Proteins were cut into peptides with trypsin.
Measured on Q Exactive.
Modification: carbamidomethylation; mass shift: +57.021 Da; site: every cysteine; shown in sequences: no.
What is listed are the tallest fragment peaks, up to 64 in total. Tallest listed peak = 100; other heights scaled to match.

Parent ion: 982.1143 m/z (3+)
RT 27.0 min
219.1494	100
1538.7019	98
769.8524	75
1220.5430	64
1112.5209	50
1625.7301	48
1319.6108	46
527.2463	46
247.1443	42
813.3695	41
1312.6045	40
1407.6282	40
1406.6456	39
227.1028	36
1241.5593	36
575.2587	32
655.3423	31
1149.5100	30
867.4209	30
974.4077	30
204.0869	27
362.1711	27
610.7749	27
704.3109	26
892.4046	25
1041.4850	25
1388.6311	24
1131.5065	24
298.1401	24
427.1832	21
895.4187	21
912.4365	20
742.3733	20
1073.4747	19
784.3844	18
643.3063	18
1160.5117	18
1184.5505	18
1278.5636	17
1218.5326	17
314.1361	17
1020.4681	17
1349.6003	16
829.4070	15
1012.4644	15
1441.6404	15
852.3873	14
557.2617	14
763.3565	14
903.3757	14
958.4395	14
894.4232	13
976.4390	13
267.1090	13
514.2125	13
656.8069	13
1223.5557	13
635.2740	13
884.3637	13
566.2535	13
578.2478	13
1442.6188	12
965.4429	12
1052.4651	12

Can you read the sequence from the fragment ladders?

Given a precursor m/z of 982.1143 and a charge of 3+, the neutral mass equals 2943.321 Da.

y fragments, read from the C-terminus, starting with one water and one proton (19.018):
y? 527.2463: +508.2285 = a gap, not read here
y? 655.3423: +128.0960 = K
y? 784.3844: +129.0421 = E
y? 912.4365: +128.0521 = Q
y? 1041.4850: +129.0485 = E
y? 1112.5209: +71.0359 = A
y? 1241.5593: +129.0384 = E
y? 1312.6045: +71.0452 = A
y? 1441.6404: +129.0359 = E
y? 1538.7019: +97.0615 = P
y? 1625.7301: +87.0282 = S
Remaining mass between the last y ion and MH+: 1318.60 = a gap, not read here

b ladder, read from the N-terminal end, beginning with a proton (1.007):
b2 247.1443: +246.1370 = perhaps F + V (order unknown)
b3 362.1711: +115.0268 = D
b5 578.2478: +216.0767 = perhaps D + T, or E + S (order unknown)
b6 635.2740: +57.0262 = G
b7 763.3565: +128.0825 = K
b8 892.4046: +129.0481 = E
b? 1020.4681: +128.0635 = perhaps Q, or A + G (order unknown)
b? 1149.5100: +129.0419 = E
b? 1220.5430: +71.0330 = A
b? 1319.6108: +99.0678 = V
b? 1406.6456: +87.0348 = S

So far the sequence reads <gap 246.1370>D<gap 216.0767>GKE<gap 128.0635>EAVSPEAEAEQEK<gap 508.2285>, with masses in place of the unread parts.

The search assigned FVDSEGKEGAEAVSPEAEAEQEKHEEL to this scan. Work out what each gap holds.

- FV: calculated 246.137, observed 246.1370
- SE: calculated 216.075, observed 216.0767
- GA: calculated 128.059, observed 128.0635
- HEEL: calculated 508.228, observed 508.2285
Its calculated mass is 2943.326 Da, and the precursor gives 2943.321.

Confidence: almost certain
Peak labels:
m/z 219.1494: a2
m/z 227.1028: internal-PE
m/z 247.1443: b2
m/z 267.1090: internal-HE
m/z 298.1401: internal-PEA
m/z 314.1361: internal-SPE
m/z 362.1711: b3
m/z 427.1832: internal-PEAE
m/z 527.2463: y4
m/z 566.2535: b11-H2O(2+)
m/z 575.2587: b11(2+)
m/z 578.2478: b5
m/z 610.7749: b12(2+)
m/z 635.2740: b6
m/z 655.3423: y5
m/z 656.8069: y11(2+)
m/z 763.3565: b7
m/z 769.8524: y13(2+)
m/z 784.3844: y6
m/z 813.3695: y14(2+)
m/z 852.3873: b17(2+)
m/z 892.4046: b8
m/z 894.4232: y7-H2O
m/z 895.4187: y7-NH3
m/z 912.4365: y7
m/z 976.4390: p-NH3(3+)
m/z 1020.4681: b10
m/z 1041.4850: y8
m/z 1112.5209: y9
m/z 1131.5065: b11-H2O
m/z 1149.5100: b11
m/z 1220.5430: b12
m/z 1223.5557: y10-H2O
m/z 1241.5593: y10
m/z 1312.6045: y11
m/z 1319.6108: b13
m/z 1349.6003: y25(2+)
m/z 1388.6311: b14-H2O
m/z 1406.6456: b14
m/z 1441.6404: y12
m/z 1538.7019: y13
m/z 1625.7301: y14